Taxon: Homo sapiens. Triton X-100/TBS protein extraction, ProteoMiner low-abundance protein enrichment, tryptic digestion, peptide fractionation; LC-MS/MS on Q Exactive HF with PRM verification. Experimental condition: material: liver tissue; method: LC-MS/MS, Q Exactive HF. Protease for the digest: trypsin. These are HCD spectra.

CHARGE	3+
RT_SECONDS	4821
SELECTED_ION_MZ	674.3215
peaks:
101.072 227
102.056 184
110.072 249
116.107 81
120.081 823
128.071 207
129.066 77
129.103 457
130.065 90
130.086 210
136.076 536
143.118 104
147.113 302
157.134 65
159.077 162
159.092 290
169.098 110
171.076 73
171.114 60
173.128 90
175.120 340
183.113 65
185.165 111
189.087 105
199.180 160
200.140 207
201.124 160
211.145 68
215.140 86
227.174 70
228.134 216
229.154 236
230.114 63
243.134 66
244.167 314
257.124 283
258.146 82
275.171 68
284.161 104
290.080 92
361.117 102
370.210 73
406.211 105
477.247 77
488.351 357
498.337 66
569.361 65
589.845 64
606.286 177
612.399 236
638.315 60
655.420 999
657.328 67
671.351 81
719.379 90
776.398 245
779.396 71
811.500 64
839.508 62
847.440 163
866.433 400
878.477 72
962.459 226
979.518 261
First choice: [Carbamyl]-TSLPAWSAAMDAGLEAMQK (firm)
Mods: carbamylation on the N-terminus | Calculated mass: 2019.9394 Da | Protein's organism: Homo sapiens | Precursor neutral mass: 2019.943 Da
Assignments: y1-H2O at 129.103 | y1 at 147.113 | imm W at 159.092 | y7 at 776.398 | imm Q at 101.072 | y9 at 962.459 | y1-NH3 at 130.086 | imm E at 102.056 | y5 at 606.286 | y8 at 847.440 | y3 at 406.211 | y6 at 719.379 | y2-NH3 at 258.146 | y4 at 477.247 | y2 at 275.171